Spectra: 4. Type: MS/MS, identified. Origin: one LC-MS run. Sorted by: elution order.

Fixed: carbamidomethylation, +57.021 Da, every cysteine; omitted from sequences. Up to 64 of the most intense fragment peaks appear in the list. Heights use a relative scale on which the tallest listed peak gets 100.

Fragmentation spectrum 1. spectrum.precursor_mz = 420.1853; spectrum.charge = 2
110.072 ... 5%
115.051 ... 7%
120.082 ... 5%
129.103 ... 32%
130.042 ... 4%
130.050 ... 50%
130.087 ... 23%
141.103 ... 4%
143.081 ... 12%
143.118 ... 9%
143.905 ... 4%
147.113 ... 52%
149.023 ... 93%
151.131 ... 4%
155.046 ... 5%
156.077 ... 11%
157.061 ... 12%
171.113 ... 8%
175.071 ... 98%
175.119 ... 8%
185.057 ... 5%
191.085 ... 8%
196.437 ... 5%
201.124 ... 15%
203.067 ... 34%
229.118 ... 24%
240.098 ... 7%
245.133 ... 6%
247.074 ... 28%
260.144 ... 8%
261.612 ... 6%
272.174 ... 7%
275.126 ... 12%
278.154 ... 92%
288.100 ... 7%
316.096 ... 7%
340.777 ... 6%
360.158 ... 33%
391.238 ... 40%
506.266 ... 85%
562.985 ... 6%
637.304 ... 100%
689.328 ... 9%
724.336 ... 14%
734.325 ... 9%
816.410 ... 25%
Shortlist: {"N[+0.9840]SMDIMK": 0.99}
Formula: C33H58N8O13S2
Measured neutral mass: 838.356 Da
Peaks accounted for: 147.113 (y1), 278.154 (y2), 391.238 (y3), 506.266 (y4), 637.304 (y5), 724.336 (y6), 203.067 (b2), 129.103 (y1-18), 130.087 (y1-17), 260.144 (y2-18), 185.057 (b2-18), 316.096 (b3-18), 175.071 (a2), 201.124 (internal DI-28), 229.118 (internal DI), 245.133 (internal IM), 247.074 (internal MD), 360.158 (internal MDI)

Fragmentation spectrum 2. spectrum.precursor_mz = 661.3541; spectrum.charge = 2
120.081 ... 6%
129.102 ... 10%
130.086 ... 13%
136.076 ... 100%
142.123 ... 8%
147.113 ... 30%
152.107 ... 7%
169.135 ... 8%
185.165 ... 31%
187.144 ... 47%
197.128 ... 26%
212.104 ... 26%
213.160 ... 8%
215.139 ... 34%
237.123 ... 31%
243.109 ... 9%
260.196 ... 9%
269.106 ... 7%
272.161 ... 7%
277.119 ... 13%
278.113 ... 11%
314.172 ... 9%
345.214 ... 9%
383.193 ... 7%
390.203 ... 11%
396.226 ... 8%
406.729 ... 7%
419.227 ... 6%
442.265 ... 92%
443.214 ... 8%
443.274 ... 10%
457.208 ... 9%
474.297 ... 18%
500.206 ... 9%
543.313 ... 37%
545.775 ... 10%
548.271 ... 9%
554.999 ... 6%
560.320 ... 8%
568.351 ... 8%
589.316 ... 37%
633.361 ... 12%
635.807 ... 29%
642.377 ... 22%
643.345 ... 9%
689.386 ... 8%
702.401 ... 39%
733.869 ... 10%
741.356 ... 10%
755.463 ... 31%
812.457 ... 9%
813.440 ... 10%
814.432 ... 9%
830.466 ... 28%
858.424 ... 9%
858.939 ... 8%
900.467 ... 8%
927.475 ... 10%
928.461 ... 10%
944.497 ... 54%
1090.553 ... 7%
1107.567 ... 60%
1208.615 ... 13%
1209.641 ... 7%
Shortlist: {"LTYNQIN[+0.9840]DVIK": 0.99}
Formula: C59H96N14O20
Measured neutral mass: 1320.694 Da
Peaks accounted for: 147.113 (y1), 260.196 (y2), 474.297 (y4), 589.316 (y5), 702.401 (y6), 830.466 (y7), 944.497 (y8), 1107.567 (y9), 1208.615 (y10), 215.139 (b2), 129.102 (y1-18), 130.086 (y1-17), 812.457 (y7-18), 813.440 (y7-17), 406.729 (y7-18^2+), 927.475 (y8-17), 1090.553 (y9-17), 545.775 (y9-17^2+), 197.128 (b2-18), 187.144 (a2), 185.165 (internal VI-28), 213.160 (internal VI), 243.109 (internal NQ), 278.113 (internal YN), 443.214 (internal IN[+0.9840]DV), 136.076 (imm. Y)

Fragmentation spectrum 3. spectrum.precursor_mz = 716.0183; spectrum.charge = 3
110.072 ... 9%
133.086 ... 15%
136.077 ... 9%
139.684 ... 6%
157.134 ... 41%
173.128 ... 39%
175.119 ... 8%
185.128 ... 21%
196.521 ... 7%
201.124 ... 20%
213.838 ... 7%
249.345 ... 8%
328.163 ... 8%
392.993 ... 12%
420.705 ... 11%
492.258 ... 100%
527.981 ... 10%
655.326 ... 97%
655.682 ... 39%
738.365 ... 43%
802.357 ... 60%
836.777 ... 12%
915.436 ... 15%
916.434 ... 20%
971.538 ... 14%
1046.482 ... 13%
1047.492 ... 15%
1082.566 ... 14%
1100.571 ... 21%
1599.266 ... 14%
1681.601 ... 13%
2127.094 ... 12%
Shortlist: {"ALISIHSYSQMLM[+15.9949]YPYGR": 0.90}
Formula: C97H148N24O27S2
Measured neutral mass: 2145.033 Da
Peaks accounted for: 175.119 (y1), 492.258 (y4), 655.326 (y5), 328.163 (y5^2+), 802.357 (y6), 915.436 (y7), 1046.482 (y8), 185.128 (b2), 1100.571 (b10), 1082.566 (b10-18), 157.134 (a2), 173.128 (internal IS-28), 201.124 (internal IS), 110.072 (imm. H), 136.077 (imm. Y), 1047.492 (y8 iso1)

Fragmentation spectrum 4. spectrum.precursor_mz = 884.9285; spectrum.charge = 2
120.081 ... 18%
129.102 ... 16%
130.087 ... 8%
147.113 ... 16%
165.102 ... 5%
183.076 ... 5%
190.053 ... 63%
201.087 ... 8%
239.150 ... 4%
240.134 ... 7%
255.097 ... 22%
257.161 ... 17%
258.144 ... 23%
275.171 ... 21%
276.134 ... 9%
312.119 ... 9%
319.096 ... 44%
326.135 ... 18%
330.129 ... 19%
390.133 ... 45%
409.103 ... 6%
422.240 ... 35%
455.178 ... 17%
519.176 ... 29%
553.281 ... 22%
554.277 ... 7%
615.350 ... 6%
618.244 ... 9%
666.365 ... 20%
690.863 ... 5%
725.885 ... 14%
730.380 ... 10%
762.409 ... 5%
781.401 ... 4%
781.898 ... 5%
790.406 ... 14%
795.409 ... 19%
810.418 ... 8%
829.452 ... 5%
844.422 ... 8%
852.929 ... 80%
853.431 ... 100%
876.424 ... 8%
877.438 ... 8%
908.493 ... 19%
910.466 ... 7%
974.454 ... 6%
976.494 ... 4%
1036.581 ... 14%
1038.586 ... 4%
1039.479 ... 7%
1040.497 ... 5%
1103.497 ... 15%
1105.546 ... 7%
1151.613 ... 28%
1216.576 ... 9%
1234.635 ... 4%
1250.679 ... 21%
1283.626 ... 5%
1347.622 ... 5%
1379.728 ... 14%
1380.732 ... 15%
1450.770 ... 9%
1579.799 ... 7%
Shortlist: {"[+42.0106]-M[+15.9949]EAEVDKLELMFQK": 0.99}
Formula: C77H125N17O26S2
Measured neutral mass: 1767.842 Da
Peaks accounted for: 147.113 (y1), 275.171 (y2), 422.240 (y3), 553.281 (y4), 666.365 (y5), 795.409 (y6), 908.493 (y7), 1036.581 (y8), 1151.613 (y9), 1250.679 (y10), 1379.728 (y11), 1450.770 (y12), 725.885 (y12^2+), 1579.799 (y13), 790.406 (y13^2+), 190.053 (b1), 319.096 (b2), 390.133 (b3), 519.176 (b4), 618.244 (b5), 974.454 (b8), 1103.497 (b9), 1216.576 (b10), 1347.622 (b11), 129.102 (y1-18), 130.087 (y1-17), 257.161 (y2-18), 258.144 (y2-17), 781.401 (y13-18^2+), 781.898 (y13-17^2+), 255.097 (b2-64), 326.135 (b3-64), 455.178 (b4-64), 1283.626 (b11-64), 852.929 (parent-64^2+), 876.424 (parent-17^2+), 183.076 (internal EA-18), 201.087 (internal EA), 276.134 (internal FQ), 312.119 (internal EAE-18), 330.129 (internal EAE), 120.081 (imm. F), 853.431 (parent-64^2+ iso1), 1380.732 (y11 iso1)

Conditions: The sample derives from Homo sapiens. Proteolysis: trypsin. Fragmentation method: HCD.